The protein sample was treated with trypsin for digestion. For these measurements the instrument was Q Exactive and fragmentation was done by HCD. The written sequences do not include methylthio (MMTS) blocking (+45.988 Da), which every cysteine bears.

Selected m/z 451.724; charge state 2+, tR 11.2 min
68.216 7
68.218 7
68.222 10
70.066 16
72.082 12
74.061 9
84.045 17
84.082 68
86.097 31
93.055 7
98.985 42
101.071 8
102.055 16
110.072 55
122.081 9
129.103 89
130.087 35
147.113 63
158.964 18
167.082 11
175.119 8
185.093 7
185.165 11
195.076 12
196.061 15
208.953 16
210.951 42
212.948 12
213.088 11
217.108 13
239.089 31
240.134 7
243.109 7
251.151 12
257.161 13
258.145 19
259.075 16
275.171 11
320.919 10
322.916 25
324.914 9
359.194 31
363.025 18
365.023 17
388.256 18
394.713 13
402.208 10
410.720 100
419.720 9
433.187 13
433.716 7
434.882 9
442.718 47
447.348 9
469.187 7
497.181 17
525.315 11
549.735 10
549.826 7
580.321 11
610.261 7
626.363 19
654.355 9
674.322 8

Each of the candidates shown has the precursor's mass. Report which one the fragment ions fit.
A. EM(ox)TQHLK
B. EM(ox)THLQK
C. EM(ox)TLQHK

Chosen: B (EM(ox)THLQK). b and y ions matched to peaks: 3 for A, 5 for B and 3 for C.

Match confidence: high
Peak identities: y_1-H2O = 129.10 | imm. K-NH3 = 84.08 | y_1 = 147.11 | imm. H = 110.07 | parent-H2O²⁺ = 442.72 | y_1-NH3 = 130.09 | imm. L/I = 86.10 | y_2-NH3 = 258.15 | y_5 = 626.36 | y_3 = 388.26 | imm. E-H2O = 84.05 | b_4-H2O = 497.18 | b_2-H2O = 259.08 | a_1 = 102.06 | y_2-H2O = 257.16 | y_4 = 525.32 | y_2 = 275.17 | b_2-CH4SO = 213.09 | imm. T = 74.06 | imm. Q = 101.07 | b_5-H2O = 610.26